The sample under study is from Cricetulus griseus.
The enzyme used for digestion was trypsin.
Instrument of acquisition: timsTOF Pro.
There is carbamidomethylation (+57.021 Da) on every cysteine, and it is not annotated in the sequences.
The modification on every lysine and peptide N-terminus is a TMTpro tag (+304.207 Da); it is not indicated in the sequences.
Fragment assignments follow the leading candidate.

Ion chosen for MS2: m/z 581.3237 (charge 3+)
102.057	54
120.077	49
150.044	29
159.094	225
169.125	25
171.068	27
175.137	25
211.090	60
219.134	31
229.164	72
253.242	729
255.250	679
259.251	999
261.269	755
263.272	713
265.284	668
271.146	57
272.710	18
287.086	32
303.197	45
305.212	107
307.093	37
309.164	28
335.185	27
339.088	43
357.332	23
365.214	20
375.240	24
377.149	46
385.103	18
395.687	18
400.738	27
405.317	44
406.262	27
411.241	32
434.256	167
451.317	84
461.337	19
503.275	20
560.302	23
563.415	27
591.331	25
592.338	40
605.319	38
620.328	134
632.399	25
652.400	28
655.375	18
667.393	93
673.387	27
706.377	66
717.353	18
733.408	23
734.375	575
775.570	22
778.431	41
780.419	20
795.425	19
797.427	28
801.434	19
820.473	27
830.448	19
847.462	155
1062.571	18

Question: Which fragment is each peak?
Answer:
159.094 immonium W
305.212 cleaved tag
406.262 a_1
434.256 b_1
451.317 y_1
592.338 a_2
620.328 b_2
667.393 y_3
706.377 a_3
717.353 b_3-NH3
734.375 b_3
778.431 y_4-H2O
847.462 b_4

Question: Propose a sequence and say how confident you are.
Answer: EWNIVESEK (confidence 99%)

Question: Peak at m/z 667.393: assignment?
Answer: m/z 667.393 corresponds to y_3, i.e. the last 3 residues (SEK), charge 1+.

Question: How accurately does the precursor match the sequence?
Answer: The calculated m/z is 581.3254, so the error is -2.9 ppm.

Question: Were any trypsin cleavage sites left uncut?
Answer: It has none.